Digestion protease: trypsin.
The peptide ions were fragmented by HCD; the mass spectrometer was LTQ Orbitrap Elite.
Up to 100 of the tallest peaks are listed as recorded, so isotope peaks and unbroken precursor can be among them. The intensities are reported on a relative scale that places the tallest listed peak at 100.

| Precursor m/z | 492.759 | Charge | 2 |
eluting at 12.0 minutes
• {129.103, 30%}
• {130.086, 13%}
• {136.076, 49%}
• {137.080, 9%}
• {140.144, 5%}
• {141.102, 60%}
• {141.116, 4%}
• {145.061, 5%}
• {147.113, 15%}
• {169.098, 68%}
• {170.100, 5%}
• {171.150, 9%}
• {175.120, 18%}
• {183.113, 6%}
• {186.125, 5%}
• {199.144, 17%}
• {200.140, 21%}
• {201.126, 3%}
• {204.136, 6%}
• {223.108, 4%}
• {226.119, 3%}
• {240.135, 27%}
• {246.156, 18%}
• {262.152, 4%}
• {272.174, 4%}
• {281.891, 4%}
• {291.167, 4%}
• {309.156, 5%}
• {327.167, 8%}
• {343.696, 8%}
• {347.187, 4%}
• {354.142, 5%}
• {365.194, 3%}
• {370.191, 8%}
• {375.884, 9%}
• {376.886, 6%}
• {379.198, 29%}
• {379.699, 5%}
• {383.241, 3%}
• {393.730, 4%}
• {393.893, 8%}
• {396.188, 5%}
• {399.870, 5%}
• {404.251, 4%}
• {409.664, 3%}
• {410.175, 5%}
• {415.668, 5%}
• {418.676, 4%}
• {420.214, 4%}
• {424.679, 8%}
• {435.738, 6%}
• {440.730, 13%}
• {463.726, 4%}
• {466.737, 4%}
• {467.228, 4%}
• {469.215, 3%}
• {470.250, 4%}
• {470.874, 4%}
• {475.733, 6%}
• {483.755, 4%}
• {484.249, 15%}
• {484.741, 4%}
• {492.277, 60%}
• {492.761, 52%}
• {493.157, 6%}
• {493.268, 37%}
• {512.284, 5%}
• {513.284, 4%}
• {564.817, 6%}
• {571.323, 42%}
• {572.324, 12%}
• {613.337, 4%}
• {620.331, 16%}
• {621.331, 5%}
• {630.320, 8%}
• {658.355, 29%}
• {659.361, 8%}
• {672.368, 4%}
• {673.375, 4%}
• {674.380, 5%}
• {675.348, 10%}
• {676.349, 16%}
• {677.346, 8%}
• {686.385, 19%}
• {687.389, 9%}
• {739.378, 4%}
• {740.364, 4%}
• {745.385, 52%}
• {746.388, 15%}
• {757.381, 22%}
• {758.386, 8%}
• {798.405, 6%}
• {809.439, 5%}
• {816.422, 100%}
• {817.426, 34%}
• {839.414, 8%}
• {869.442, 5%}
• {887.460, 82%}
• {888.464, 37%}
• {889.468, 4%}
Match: PAASSPVEAR (firm, 99%)
PTMs: none | Formula: C41H69N13O15 | Monoisotopic mass: 983.5036 Da | Intensity explained: 51% | Bonds covered: 7 of 9 | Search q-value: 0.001 | Order not fixed by the main ion series: P6-E8
Peak identities:
m/z 141.102: a2
m/z 169.098: b2
m/z 170.100: b2 13C
m/z 175.120: y1
m/z 240.135: b3
m/z 246.156: y2
m/z 309.156: b4-H2O
m/z 327.167: b4
m/z 396.188: b5-H2O
m/z 483.755: prec-H2O^2
m/z 484.249: prec-NH3^2
m/z 492.761: prec^2
m/z 571.323: y5
m/z 572.324: y5 13C
m/z 658.355: y6
m/z 659.361: y6 13C
m/z 745.385: y7
m/z 746.388: y7 13C
m/z 798.405: y8-H2O
m/z 816.422: y8
m/z 817.426: y8 13C
m/z 869.442: y9-H2O
m/z 887.460: y9
m/z 888.464: y9 13C
m/z 889.468: y9 13C2